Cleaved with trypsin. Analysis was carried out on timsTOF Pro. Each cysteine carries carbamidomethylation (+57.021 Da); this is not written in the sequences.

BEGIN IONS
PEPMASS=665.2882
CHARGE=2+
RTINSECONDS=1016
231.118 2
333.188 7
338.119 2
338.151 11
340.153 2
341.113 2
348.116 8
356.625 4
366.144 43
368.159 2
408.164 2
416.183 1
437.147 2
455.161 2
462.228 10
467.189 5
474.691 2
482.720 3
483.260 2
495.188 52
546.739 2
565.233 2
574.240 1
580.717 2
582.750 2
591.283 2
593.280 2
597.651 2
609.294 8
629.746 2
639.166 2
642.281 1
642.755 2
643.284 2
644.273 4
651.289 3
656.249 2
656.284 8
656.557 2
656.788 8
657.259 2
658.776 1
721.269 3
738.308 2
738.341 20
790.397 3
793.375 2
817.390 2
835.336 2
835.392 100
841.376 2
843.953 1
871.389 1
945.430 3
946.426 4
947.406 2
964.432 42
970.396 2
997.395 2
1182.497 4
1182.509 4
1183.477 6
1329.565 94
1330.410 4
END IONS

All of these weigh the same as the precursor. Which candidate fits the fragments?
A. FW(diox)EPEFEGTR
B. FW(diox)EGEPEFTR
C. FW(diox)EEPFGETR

A
b and y ions that find a matching peak: 12 for A, 6 for B and 9 for C.

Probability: 90%
Annotation: y3 at 333.188 | y4 at 462.228 | y5 at 609.294 | y6 at 738.341 | y7 at 835.392 | y8 at 964.432 | y8(2+) at 482.720 | y9 at 1182.509 | b2 at 366.144 | b3 at 495.188 | b5 at 721.269 | b7 at 997.395 | y5-H2O at 591.283 | y7-H2O at 817.390 | y8-H2O at 946.426 | y8-NH3 at 947.406 | y9-H2O(2+) at 582.750 | a2 at 338.151 | a3 at 467.189 | prec-H2O(2+) at 656.284 | prec-NH3(2+) at 656.788 | prec at 1329.565 | internal-W(diox)E at 348.116